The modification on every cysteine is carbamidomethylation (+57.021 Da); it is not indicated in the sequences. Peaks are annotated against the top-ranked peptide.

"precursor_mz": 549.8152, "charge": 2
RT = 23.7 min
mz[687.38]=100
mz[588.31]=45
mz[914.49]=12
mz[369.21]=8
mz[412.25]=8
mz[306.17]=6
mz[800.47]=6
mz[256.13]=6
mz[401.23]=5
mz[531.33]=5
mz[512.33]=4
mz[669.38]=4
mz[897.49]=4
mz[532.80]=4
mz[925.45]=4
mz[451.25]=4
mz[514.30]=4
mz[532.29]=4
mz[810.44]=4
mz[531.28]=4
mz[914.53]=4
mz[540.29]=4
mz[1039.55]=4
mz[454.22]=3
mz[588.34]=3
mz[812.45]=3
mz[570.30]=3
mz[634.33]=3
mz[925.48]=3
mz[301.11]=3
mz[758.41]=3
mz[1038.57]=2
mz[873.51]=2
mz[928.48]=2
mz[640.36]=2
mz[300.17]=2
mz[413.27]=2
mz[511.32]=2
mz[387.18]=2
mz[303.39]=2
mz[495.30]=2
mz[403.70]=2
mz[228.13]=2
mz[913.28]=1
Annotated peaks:
ion	m/z
y4	531.28
y5	588.31
y6	687.38
y7	800.47
y8	914.49
y9^2+	514.30
b4	412.25
b5	511.32
y5-H2O	570.30
y6-H2O	669.38
y8-NH3	897.49
internal LN	228.13
internal GEN	301.11
Assignment: ALNIVGENLR
Match confidence: 99%
Also possible: none in contention
Calculated monoisotopic mass: 1097.6193 Da; Mass error: -3.1 ppm; Explained intensity: 64%; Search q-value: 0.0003; Precursor neutral mass: 1097.616 Da

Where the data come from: Sample organism: Nicotiana benthamiana. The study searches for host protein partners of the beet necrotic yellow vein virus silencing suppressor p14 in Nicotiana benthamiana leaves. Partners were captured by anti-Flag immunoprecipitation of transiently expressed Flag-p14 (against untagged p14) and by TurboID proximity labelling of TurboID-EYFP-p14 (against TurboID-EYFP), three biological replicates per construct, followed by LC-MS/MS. The sample: material: leaf; treatment: TurboID-EYFP-p14 (bait); extract: streptavidin enrichment of biotinylated proteins; dose: 200 µM biotin; time: 40 h post-infiltration plus 6 h biotin; method: timsTOF Pro 2, DDA. Proteins were cut into peptides with trypsin.